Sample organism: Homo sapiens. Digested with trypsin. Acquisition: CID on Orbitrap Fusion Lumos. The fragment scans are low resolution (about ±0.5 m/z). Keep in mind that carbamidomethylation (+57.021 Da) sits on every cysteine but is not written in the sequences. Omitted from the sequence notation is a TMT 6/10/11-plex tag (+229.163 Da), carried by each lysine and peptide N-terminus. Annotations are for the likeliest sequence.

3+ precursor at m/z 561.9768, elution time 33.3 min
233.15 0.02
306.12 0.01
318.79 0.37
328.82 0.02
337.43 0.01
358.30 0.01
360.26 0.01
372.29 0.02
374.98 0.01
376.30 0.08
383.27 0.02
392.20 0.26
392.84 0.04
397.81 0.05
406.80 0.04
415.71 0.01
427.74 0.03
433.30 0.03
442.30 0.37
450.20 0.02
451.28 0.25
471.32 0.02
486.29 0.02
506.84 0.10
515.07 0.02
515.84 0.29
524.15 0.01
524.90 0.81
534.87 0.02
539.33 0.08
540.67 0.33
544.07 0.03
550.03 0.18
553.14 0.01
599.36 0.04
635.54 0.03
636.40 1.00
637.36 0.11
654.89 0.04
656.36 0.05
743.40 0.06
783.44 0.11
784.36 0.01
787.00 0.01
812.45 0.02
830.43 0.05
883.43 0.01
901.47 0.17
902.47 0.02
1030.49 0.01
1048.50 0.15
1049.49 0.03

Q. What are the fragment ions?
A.
376.30: y1 +K
539.33: y2 +Y
636.40: y3 +P
318.79: y3 2+
783.44: y4 +M[Oxidation]
392.20: y4 2+
427.74: y5 2+ +A
471.32: y6 2+ +S
599.36: b3 +QQI
656.36: b4 +G
743.40: b5 +S
830.43: b6 +S
901.47: b7 +A
451.28: b7 2+
1048.50: b8 +M[Oxidation]
524.90: b8 2+
812.45: b6-H2O
406.80: b6-H2O 2+
442.30: b7-H2O 2+
515.84: b8-H2O 2+
637.36: y3 isotope
784.36: y4 isotope
902.47: b7 isotope
1049.49: b8 isotope

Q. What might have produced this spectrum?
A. QQIGSSAM[Oxidation]PYK
P(correct): 99%

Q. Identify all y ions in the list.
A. y1, y2, y3, y4, y5 and y6.

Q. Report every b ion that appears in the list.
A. b3, b4, b5, b6, b7 and b8.

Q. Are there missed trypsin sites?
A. Zero.